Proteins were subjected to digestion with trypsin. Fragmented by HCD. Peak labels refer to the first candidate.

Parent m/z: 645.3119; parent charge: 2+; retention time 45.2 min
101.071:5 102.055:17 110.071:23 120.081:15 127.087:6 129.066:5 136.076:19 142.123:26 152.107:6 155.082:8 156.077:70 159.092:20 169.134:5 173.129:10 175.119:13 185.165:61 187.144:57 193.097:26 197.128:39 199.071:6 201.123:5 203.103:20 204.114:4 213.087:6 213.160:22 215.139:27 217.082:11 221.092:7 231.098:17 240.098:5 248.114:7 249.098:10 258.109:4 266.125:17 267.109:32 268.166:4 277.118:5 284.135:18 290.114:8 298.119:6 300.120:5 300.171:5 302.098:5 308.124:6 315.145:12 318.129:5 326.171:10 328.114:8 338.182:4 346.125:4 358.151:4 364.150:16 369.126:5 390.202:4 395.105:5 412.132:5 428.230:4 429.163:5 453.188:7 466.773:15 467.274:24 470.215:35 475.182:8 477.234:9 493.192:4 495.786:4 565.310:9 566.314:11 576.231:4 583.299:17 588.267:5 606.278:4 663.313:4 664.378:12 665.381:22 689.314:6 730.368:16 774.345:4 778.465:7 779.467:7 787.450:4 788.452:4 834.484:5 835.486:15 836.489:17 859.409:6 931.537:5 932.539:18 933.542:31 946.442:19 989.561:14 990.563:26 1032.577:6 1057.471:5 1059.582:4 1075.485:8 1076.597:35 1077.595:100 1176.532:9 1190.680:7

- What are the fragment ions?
  101.071 [immonium Q], 102.055 [immonium E], 110.071 [immonium H], 120.081 [immonium F], 156.077 [y1+], 159.092 [immonium W], 187.144 [a2+], 197.128 [b2-H2O+], 215.139 [b2+], 266.125 [y2-H2O+], 267.109 [y2-NH3+], 284.135 [y2+], 300.120 [int(TES-H2O)], 318.129 [int(TES)], 326.171 [b3-H2O+], 328.114 [int(ESE-H2O)], 346.125 [int(ESE)], 364.150 [int(SEF)], 390.202 [int(EFL)], 428.230 [int(LWQ)], 453.188 [y3-NH3+], 470.215 [y3+], 477.234 [int(SEFL)], 493.192 [int(ESEF)], 583.299 [y4+], 689.314 [b6-H2O+], 730.368 [y5+], 859.409 [y6+], 946.442 [y7+], 1057.471 [y8-H2O+], 1075.485 [y8+], 1176.532 [y9+]

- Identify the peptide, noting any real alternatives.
  1. ITESEFLWQH 0.99

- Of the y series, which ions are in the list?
  y1, y2, y3, y4, y5, y6, y7, y8 and y9.

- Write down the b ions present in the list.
  b2.

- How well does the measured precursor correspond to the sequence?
  Since the calculated m/z is 645.3117, the error works out to +0.3 ppm.